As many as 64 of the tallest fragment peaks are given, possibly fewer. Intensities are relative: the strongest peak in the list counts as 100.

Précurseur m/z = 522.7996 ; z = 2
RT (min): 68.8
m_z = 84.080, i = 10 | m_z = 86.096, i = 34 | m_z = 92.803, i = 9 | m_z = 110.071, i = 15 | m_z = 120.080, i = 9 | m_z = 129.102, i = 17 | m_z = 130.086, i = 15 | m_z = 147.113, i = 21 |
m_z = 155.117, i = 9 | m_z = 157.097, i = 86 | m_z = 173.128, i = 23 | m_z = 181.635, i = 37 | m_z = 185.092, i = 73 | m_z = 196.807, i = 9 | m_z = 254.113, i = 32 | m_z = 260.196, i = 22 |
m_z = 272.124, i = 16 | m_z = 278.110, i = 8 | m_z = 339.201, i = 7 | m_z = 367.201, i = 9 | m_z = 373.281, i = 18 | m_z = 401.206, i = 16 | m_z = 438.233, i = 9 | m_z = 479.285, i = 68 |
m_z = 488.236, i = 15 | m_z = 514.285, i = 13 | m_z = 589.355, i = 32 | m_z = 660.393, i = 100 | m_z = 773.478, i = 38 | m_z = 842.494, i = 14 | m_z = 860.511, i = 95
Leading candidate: SPSLASEILK [0.99]
Modifications: none
Calculated monoisotopic mass: 1043.5863 Da
Precursor mass error: -1.6 ppm
Intensity explained: 84%
Bond coverage: 8 of 9
Measured neutral mass: 1043.585 Da
Peaks accounted for:
147.11  y1 +K
260.20  y2 +L
373.28  y3 +I
589.36  y5 +SE
660.39  y6 +A
773.48  y7 +L
860.51  y8 +S
479.29  y9²⁺ +P
185.09  b2 +SP
272.12  b3 +S
129.10  y1-H2O
130.09  y1-NH3
842.49  y8-H2O
254.11  b3-H2O
367.20  b4-H2O
438.23  b5-H2O
157.10  a2
514.29  p-NH3²⁺
401.21  int. LASE
84.08  imm K-NH3
86.10  imm L/I

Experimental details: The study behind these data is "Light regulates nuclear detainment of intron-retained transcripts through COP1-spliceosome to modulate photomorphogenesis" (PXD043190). The sample comes from Arabidopsis thaliana. Conditions of this sample: genotype: DCS2 overexpression (YFP tag); treatment: immunoprecipitation bait DCS2 (YFP tag). Digestion: trypsin. Setup: Orbitrap Fusion, HCD.